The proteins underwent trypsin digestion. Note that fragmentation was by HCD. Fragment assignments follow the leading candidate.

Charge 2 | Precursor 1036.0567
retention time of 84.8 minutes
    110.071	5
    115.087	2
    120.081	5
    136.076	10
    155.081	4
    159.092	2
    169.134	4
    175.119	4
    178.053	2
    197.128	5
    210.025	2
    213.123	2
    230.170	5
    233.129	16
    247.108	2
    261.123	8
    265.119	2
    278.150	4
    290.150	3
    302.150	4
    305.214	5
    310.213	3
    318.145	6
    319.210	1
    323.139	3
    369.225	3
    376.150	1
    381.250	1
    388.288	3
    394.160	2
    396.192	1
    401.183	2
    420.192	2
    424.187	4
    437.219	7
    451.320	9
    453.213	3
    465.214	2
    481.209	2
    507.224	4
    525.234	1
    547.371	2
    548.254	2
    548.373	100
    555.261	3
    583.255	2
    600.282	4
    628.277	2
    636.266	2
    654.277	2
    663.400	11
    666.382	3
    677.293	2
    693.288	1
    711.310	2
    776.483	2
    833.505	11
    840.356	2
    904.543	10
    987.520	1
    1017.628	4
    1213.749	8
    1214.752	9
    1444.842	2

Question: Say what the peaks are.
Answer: 451.32 is y1, 548.37 is y2, 663.40 is y3, 776.48 is y4, 833.51 is y5, 904.54 is y6, 1017.63 is y7, 1213.75 is y9, 302.15 is b3, 465.21 is b4, 628.28 is b5, 711.31 is b6-H2O, 840.36 is b7-H2O, 437.22 is a4, 600.28 is a5, 155.08 is int. GP, 169.13 is int. PV-CO, 197.13 is int. PV, 233.13 is int. PY-CO, 247.11 is int. YT-H2O, 261.12 is int. PY, 265.12 is int. YT, 310.21 is int. PVI, 318.15 is int. GPY, 376.15 is int. YTE-H2O, 381.25 is int. PVIA, 394.16 is int. YTE, 424.19 is int. PYY, 481.21 is int. GPYY, 525.23 is int. PYYT, 654.28 is int. PYYTE, 120.08 is immonium F, 136.08 is immonium Y, 305.21 is cleaved tag, 1214.75 is y9 13C

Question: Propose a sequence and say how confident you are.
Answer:
1. FGPYYTEPVIAGLDPK(tmtpro) [99%]

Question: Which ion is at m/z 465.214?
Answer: The peak at m/z 465.214 is the ion b4, which here means the first 4 residues (FGPY), charge 1+.

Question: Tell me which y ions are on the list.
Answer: y1, y2, y3, y4, y5, y6, y7 and y9.

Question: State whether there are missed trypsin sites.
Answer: No missed cleavages.

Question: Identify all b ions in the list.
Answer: b3, b4 and b5.